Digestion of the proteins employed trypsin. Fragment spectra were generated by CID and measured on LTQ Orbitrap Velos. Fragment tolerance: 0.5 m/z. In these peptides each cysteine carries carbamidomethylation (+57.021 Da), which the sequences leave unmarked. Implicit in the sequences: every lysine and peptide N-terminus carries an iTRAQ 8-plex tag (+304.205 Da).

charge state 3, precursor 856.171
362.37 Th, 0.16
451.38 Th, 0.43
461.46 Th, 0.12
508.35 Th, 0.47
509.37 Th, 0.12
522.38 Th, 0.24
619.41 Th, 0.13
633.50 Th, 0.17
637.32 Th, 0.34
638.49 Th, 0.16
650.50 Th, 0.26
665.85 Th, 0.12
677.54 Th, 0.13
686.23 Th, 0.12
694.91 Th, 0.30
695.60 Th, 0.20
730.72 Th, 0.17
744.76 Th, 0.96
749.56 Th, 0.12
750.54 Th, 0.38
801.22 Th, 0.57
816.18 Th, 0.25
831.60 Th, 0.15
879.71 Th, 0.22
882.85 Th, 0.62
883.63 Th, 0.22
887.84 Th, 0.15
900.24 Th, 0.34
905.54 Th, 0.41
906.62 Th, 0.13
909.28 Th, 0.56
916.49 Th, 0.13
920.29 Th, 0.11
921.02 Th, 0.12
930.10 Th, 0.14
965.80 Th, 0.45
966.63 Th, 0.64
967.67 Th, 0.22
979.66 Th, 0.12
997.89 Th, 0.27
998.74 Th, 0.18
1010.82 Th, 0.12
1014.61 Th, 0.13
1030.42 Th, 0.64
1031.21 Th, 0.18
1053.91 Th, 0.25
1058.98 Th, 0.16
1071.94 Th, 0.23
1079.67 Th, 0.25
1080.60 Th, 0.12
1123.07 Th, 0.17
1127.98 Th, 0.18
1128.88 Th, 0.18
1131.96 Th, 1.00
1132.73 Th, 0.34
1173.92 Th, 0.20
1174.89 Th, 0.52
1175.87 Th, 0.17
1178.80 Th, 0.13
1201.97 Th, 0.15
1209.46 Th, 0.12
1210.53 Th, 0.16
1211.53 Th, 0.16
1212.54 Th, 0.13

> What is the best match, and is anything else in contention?
GVSELDRLTLVISELEGK
Reliability: secure, 99%
Not ruled out: n/a

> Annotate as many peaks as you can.
451.38 = y1+ | 508.35 = y2+ | 637.32 = y3+ | 750.54 = y4+ | 879.71 = y5+ | 966.63 = y6+ | 1079.67 = y7+ | 1178.80 = y8+ | 831.60 = y12++ | 1053.91 = y16++ | 362.37 = b1+ | 461.46 = b2+ | 677.54 = b4+ | 905.54 = b6+ | 694.91 = b10++ | 744.76 = b11++ | 801.22 = b12++ | 909.28 = b14++ | 965.80 = b15++ | 1030.42 = b16++ | 1058.98 = b17++ | 619.41 = y3-H2O+ | 900.24 = b14-H2O++ | 509.37 = y2+ isotope | 906.62 = b6+ isotope | 967.67 = y6+ isotope | 1080.60 = y7+ isotope

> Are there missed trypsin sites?
The peptide has 1, after R7.

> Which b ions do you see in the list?
b1, b2, b4, b6, b10, b11, b12, b14, b15, b16 and b17.

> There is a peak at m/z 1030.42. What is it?
For m/z 1030.42, the assignment is b16++: the first 16 residues (GVSELDRLTLVISELE), charge 2+.

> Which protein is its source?
Tripartite motif-containing protein 26 (Trim26, P62603, Rattus norvegicus), residues 228 to 245 (other genes whose proteins hold it: 1).